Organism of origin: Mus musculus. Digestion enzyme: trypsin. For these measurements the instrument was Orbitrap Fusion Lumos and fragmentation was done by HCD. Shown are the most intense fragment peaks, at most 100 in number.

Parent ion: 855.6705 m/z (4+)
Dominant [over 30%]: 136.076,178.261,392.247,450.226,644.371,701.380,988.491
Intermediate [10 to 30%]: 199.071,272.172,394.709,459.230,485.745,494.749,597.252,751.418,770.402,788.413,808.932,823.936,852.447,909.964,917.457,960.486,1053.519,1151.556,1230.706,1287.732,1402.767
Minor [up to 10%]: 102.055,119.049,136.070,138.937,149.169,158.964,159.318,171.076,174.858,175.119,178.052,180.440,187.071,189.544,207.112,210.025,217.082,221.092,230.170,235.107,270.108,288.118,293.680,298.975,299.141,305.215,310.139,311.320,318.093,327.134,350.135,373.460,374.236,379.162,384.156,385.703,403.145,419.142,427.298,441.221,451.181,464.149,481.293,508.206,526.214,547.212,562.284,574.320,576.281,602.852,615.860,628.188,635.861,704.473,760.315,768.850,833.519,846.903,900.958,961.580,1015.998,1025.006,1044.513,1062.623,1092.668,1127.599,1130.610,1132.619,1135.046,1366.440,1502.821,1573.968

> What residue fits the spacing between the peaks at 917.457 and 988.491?
A gap of 71.034 fits alanine (A), residue mass 71.037.

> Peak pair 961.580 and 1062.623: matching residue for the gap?
The interval measures 101.043 and matches threonine (T), residue mass 101.048.

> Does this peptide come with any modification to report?
Yes. The peptide carries the following: a TMTpro tag on the N-terminus and a TMTpro tag on K24.

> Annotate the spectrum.
175.119 [y1], 272.172 [y2], 704.473 [y3], 833.519 [y4], 961.580 [y5], 481.293 [y5++], 1062.623 [y6], 1230.706 [y8], 615.860 [y8++], 1287.732 [y9], 644.371 [y9++], 1402.767 [y10], 751.418 [y11++], 808.932 [y12++], 852.447 [y13++], 909.964 [y14++], 960.486 [y15++], 1025.006 [y16++], 1053.519 [y17++], 1135.046 [y18++], 392.247 [b1], 701.380 [b4], 788.413 [b5], 917.457 [b6], 988.491 [b7], 1151.556 [b8], 635.861 [y9-NH3++], 900.958 [y14-H2O++], 1015.998 [y16-H2O++], 1044.513 [y17-H2O++], 770.402 [b5-H2O], 187.071 [internal GE], 199.071 [internal SE-H2O], 207.112 [internal AY-CO], 217.082 [internal SE], 221.092 [internal YG], 235.107 [internal AY], 270.108 [internal DGP], 288.118 [internal SEA], 299.141 [internal YY-CO], 310.139 [internal PPD], 318.093 [internal DSD], 327.134 [internal YY], 350.135 [internal YGE], 384.156 [internal YYG], 403.145 [internal DSEA], 419.142 [internal TDSD], 451.181 [internal SEAY], 526.214 [internal PPDSE], 597.252 [internal PPDSEA], 102.055 [E immonium], 136.076 [Y immonium], 305.215 [intact tag]

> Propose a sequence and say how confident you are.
{"(tmtpro)-SPPDSEAYYGETDSDVDGPATQEK(tmtpro)PR": "99%"}